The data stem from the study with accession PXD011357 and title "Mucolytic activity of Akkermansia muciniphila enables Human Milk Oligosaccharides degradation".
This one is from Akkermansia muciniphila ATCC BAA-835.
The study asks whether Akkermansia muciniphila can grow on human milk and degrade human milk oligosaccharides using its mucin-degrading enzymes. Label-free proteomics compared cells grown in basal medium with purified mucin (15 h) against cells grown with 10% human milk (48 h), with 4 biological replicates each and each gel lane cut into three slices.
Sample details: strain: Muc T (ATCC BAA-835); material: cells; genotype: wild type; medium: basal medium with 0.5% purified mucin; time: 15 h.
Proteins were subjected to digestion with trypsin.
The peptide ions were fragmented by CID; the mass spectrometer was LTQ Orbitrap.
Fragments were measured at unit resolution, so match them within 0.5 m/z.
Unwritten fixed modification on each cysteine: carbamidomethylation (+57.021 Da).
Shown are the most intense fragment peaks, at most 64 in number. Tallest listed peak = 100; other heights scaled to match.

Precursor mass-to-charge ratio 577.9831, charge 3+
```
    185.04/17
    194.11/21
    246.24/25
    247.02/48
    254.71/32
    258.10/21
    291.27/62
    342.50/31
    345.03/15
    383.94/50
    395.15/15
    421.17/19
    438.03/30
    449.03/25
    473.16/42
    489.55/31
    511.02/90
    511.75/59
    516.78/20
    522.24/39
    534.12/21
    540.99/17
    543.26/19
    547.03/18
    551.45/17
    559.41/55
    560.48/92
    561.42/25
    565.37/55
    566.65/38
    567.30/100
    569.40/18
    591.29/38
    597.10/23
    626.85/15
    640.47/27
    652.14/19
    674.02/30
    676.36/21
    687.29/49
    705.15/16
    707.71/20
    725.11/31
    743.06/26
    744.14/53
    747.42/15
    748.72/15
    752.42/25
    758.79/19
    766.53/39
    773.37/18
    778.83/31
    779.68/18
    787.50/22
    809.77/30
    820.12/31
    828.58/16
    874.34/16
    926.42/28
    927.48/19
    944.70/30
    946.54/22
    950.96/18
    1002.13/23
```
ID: QYGVEVIGVDLEAIAR
Conf.: probable
Modifications: none; Calculated mass: 1730.9203 Da; Precursor mass error: +4.1 ppm; Explained intensity: 15%; Bonds covered: 6 of 15; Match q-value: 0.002; Organism: Akkermansia muciniphila; Neutral mass: 1730.927 Da; Order not fixed by the main ion series: Q1-V6, I7-V9, D10-L11, A15-R16
Identified fragments: 559.41 = y5; 744.14 = b14 2+; 687.29 = b13 2+; 473.16 = b9 2+; 246.24 = y2; 787.50 = y7; 676.36 = b6; 652.14 = b12 2+